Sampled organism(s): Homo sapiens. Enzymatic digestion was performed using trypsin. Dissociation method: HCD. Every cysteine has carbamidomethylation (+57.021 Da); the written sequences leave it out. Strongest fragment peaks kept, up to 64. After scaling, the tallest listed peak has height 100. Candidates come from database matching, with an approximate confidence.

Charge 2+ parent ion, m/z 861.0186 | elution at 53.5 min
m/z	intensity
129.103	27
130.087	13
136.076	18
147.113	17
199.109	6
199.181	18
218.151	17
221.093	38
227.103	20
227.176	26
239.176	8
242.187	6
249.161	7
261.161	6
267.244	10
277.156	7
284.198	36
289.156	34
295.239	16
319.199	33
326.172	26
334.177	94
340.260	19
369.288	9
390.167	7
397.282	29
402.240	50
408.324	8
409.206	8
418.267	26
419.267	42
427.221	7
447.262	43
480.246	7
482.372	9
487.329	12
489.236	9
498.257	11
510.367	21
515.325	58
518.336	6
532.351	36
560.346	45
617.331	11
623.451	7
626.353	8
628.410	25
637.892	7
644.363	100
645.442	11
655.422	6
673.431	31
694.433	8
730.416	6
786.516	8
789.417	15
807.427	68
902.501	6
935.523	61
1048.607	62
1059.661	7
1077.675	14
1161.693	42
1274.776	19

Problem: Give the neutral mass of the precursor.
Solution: 1720.023 Da. Working: subtract the proton mass 1.00728 from the m/z, then multiply by 2.

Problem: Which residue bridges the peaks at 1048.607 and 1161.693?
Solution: Observed 113.086, residue mass 113.084, matched to leucine or isoleucine (L/I).

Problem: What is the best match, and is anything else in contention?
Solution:
1) YGLLLLLKYPEVTAK, high, 99%

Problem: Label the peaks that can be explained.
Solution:
129.10  y1-H2O
130.09  y1-NH3
136.08  immonium Y
147.11  y1
199.11  PE-CO internal
199.18  LL-CO internal
218.15  y2
221.09  b2
227.10  PE internal
227.18  LL internal
242.19  LK internal
284.20  GLL internal
319.20  y3
326.17  PEV internal
334.18  b3
340.26  LLL internal
390.17  YPE internal
397.28  GLLL internal
418.27  y4
419.27  a4
427.22  PEVT internal
447.26  b4
489.24  YPEV internal
498.26  PEVTA internal
518.34  LLKY internal
532.35  a5
560.35  b5
626.35  y6-H2O
637.89  y11 2+
644.36  y6
655.42  b6-H2O
673.43  b6
694.43  y12 2+
786.52  b7
789.42  y7-H2O
807.43  y7
935.52  y8
1048.61  y9
1059.66  b9-H2O
1077.68  b9
1161.69  y10
1274.78  y11

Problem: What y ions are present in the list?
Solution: y1, y2, y3, y4, y6, y7, y8, y9, y10, y11 and y12.

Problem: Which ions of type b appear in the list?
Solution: b2, b3, b4, b5, b6, b7 and b9.

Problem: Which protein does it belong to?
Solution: Cytochrome P450 2C18 (CYP2C18, P33260), residues 308 to 322.